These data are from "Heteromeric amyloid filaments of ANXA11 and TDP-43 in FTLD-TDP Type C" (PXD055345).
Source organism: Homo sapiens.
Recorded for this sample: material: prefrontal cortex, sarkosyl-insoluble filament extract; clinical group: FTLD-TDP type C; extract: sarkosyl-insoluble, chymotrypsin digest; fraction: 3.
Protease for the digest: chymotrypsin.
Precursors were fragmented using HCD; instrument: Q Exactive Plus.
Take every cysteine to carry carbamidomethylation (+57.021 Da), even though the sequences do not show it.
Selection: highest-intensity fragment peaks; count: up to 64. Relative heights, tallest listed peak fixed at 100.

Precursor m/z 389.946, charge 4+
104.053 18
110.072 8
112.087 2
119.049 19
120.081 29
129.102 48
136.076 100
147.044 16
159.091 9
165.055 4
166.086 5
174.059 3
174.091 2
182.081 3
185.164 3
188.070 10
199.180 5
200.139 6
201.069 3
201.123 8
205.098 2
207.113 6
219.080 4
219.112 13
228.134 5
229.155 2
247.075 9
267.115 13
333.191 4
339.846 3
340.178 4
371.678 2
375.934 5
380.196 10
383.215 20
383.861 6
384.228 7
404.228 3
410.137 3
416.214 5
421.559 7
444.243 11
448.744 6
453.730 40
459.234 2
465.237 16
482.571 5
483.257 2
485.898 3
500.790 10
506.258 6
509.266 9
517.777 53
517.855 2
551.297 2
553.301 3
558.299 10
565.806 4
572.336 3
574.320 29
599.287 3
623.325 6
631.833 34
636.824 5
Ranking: {"YMDLKENQRGRF": "99%"}
Modifications: none; Molecular formula: C67H105N21O20S; Intensity explained: 57%; Observed mass: 1555.755 Da; Stretches of unproven order: E6-R11
Annotated peaks: {"104.05": "immonium M", "112.09": "immonium R-17", "120.08": "immonium F", "136.08": "immonium Y", "166.09": "y(1)", "219.08": "int(MD-28)", "247.08": "int(MD)", "267.12": "a(2)", "383.22": "y(9)^3", "410.14": "b(3)", "421.56": "y(10)^3", "453.73": "y(7)^2", "465.24": "y(11)^3", "509.27": "y(8)-17^2", "517.78": "y(8)^2", "565.81": "y(9)-17^2", "574.32": "y(9)^2", "623.33": "y(10)-17^2", "631.83": "y(10)^2"}